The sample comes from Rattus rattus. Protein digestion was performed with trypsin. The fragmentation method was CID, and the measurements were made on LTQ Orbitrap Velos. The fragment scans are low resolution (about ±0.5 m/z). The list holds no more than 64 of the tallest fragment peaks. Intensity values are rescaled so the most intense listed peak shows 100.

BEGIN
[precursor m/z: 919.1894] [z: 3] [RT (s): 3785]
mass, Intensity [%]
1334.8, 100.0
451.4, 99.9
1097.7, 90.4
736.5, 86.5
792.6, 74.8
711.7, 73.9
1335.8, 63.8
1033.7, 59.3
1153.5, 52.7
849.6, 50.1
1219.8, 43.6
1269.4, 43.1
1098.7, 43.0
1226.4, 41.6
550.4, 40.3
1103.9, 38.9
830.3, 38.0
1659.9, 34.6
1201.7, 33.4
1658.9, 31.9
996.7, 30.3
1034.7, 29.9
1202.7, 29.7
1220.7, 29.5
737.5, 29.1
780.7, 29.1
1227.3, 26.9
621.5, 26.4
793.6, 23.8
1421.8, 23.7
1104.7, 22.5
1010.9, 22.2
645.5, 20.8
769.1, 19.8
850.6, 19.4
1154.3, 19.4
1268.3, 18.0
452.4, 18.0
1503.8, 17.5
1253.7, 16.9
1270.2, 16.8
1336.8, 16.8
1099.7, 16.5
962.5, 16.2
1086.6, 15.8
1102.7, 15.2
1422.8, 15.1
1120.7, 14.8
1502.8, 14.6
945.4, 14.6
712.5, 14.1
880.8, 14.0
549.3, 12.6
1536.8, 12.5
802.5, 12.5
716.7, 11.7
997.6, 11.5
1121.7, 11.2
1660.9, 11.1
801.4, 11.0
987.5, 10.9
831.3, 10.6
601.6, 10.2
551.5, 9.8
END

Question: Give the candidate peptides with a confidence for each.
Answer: (itraq8)-LNLFIGASVDPAGVTM(ox)IDAVK(itraq8)
Confidence in the match: 99%

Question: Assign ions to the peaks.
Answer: y1 451.4 | y2 550.4 | y3 621.5 | y4 736.5 | y5 849.6 | y6 996.7 | y7 1097.7 | y7++ 549.3 | y9 1253.7 | y11 1421.8 | y11++ 711.7 | y12 1536.8 | y12++ 769.1 | b3 645.5 | b4 792.6 | b6 962.5 | b7 1033.7 | b8 1120.7 | b9 1219.8 | b10 1334.8 | b11++ 716.7 | b12 1502.8 | b13++ 780.7 | b14 1658.9 | b14++ 830.3 | b15++ 880.8 | b17++ 1010.9 | b19++ 1103.9 | b20++ 1153.5 | b8-H2O 1102.7 | b9-H2O 1201.7 | y1 iso1 452.4 | y2 iso1 551.5 | y4 iso1 737.5 | b4 iso1 793.6 | y5 iso1 850.6 | y6 iso1 997.6 | b7 iso1 1034.7 | y7 iso1 1098.7 | b8 iso1 1121.7 | b9-H2O iso1 1202.7 | b9 iso1 1220.7 | b10 iso1 1335.8 | y11 iso1 1422.8 | b14 iso1 1659.9

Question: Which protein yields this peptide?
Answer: E3 ubiquitin-protein ligase UBR4 (Ubr4, Q2TL32, Rattus norvegicus), residues 2401 to 2421; the same sequence is also encoded elsewhere (other genes: 1).

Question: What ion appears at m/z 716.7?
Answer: The ion at m/z 716.7 is b11++, corresponding to the first 11 residues (LNLFIGASVDP), charge 2+.